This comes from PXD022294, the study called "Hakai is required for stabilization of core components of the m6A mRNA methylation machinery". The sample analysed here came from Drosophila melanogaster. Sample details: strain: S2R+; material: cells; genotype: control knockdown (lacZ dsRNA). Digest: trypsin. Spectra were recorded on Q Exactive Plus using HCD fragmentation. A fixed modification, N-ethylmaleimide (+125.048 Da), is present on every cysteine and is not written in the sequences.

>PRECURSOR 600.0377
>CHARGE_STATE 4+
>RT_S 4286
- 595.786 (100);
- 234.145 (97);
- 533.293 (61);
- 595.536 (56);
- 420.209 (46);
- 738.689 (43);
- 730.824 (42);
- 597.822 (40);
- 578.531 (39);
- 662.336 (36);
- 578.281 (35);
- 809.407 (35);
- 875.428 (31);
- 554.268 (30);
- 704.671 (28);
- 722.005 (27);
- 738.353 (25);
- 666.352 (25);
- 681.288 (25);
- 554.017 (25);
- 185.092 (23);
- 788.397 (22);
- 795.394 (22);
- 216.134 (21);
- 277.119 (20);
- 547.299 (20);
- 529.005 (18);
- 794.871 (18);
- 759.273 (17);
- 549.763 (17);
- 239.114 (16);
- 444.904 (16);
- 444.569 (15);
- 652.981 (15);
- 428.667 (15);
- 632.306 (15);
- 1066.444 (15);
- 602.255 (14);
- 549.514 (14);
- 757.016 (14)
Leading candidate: SPTHQQEEEHTGVKFEIGESK (99%)
PTMs: none
Molecular formula: C102H157N29O38
Matched intensity: 85%
Protein: Uncharacterized protein DmX (Rbcn-3A, Q24593)
Taxon: Drosophila melanogaster
Annotated peaks: 185.092 -> b2 | 216.134 -> y2-H2O | 234.145 -> y2 | 239.114 -> internal TH | 277.119 -> internal FE | 420.209 -> y4 | 444.569 -> y12^3 | 444.904 -> y12^3+i | 533.293 -> y5 | 547.299 -> y10^2 | 554.017 -> y19^4 | 554.268 -> y19^4+i | 578.281 -> y20^4 | 578.531 -> y20^4+i | 595.536 -> parent-H2O^4 | 595.786 -> parent-NH3^4 | 597.822 -> y11^2 | 602.255 -> b10^2 | 662.336 -> y6 | 666.352 -> y12^2 | 681.288 -> b12^2 | 704.671 -> y18^3 | 722.005 -> b19^3 | 730.824 -> b13^2 | 738.353 -> y19^3 | 738.689 -> y19^3+i | 794.871 -> b14^2 | 795.394 -> y14^2 | 809.407 -> y7 | 1066.444 -> b9